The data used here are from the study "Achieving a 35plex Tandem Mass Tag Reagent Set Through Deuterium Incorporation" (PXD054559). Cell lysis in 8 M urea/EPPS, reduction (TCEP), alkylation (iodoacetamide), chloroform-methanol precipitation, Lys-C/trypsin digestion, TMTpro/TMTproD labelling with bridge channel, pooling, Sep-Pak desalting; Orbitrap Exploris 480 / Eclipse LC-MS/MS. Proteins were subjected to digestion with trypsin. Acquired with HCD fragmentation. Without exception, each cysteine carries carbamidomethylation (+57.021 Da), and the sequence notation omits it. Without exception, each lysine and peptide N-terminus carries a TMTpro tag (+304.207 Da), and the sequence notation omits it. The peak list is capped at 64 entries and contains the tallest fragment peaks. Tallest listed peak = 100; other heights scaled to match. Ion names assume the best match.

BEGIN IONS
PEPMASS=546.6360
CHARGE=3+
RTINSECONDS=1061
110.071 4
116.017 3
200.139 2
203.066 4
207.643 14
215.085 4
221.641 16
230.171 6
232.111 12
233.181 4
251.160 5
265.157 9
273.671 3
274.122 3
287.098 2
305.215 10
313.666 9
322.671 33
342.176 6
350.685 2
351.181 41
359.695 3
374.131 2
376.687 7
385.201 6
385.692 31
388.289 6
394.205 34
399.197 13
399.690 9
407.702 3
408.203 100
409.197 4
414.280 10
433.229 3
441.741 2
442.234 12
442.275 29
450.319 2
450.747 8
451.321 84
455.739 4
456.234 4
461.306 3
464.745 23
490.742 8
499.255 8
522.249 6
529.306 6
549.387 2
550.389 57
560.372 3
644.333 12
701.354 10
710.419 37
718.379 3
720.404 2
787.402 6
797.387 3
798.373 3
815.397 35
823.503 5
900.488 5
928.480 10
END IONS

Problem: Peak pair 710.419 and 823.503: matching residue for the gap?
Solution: The two peaks differ by 113.084; this matches leucine or isoleucine (L/I), residue mass 113.084.

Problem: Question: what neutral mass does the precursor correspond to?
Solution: 1636.886 Da, where the mass equals 3 times (m/z − 1.00728).

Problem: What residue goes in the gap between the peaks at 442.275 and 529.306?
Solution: A residue mass of 87.032, that of serine (S), matches the observed gap of 87.031.

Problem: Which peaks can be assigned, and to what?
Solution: y1 +K 451.321 | y2 +V 550.389 | y3 +C 710.419 | y4 +L 823.503 | b1 +H 442.275 | b1²⁺ 221.641 | b2 +S 529.306 | b2²⁺ 265.157 | b3 +D 644.333 | b3²⁺ 322.671 | b4 +G 701.354 | b4²⁺ 351.181 | b5 +N 815.397 | b5²⁺ 408.203 | b6 +L 928.480 | b6²⁺ 464.745 | b3-H2O²⁺ 313.666 | b4-H2O²⁺ 342.176 | b5-H2O 797.387 | b5-NH3 798.373 | b5-H2O²⁺ 399.197 | b5-NH3²⁺ 399.690 | b6-H2O²⁺ 455.739 | b6-NH3²⁺ 456.234 | a1 414.280 | a5 787.402 | a6 900.488 | internal SD 203.066 | internal LC 274.122 | internal DGN 287.098 | internal SDGN 374.131 | Imm-H 110.071 | cleaved tag 305.215

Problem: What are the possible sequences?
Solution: HSDGNLCVK
Chance of being right: 99%
Not ruled out: none found

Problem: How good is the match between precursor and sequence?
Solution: The theoretical m/z is 546.6357, which gives an error of +0.6 ppm.

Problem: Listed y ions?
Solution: y1, y2, y3 and y4.

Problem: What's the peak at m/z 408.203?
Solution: The peak at m/z 408.203 comes from b5²⁺, that is, the first 5 residues (HSDGN), charge 2+.